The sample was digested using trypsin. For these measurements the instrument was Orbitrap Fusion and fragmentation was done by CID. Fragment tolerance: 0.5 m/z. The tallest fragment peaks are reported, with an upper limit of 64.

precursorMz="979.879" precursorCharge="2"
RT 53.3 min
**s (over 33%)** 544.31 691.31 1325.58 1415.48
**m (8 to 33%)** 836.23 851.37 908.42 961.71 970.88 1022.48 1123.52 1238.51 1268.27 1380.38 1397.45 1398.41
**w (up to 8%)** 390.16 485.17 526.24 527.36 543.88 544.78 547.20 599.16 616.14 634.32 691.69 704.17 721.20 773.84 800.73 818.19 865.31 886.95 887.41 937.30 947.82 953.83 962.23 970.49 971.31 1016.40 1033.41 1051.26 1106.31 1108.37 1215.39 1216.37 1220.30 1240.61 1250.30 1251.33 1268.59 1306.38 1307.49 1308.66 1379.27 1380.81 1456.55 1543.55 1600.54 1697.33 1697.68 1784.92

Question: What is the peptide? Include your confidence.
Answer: NDEGSMSDTNGC[+57.0215]FPGQSR, very strong

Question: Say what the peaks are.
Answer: 390.16 (y_3); 544.31 (y_5); 691.31 (y_6); 851.37 (y_7); 908.42 (y_8); 1022.48 (y_9); 1123.52 (y_10); 1238.51 (y_11); 1325.58 (y_12); 1456.55 (y_13); 1543.55 (y_14); 1600.54 (y_15); 800.73 (y_15^2+); 865.31 (y_16^2+); 634.32 (b_6); 721.20 (b_7); 836.23 (b_8); 937.30 (b_9); 1051.26 (b_10); 1108.37 (b_11); 1268.27 (b_12); 1415.48 (b_13); 1697.68 (b_16); 526.24 (y_5-18); 1307.49 (y_12-18); 485.17 (b_5-18); 616.14 (b_6-18); 704.17 (b_7-17); 818.19 (b_8-18); 1033.41 (b_10-18); 1250.30 (b_12-18); 1251.33 (b_12-17); 1397.45 (b_13-18); 1398.41 (b_13-17); 970.88 (parent-18^2+); 1308.66 (y_12-18 isotope)

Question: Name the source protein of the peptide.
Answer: Uncharacterized protein (AB1Y20_022078, A0AB34JF42), residues 68 to 85.

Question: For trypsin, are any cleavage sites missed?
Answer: Missed cleavages: none.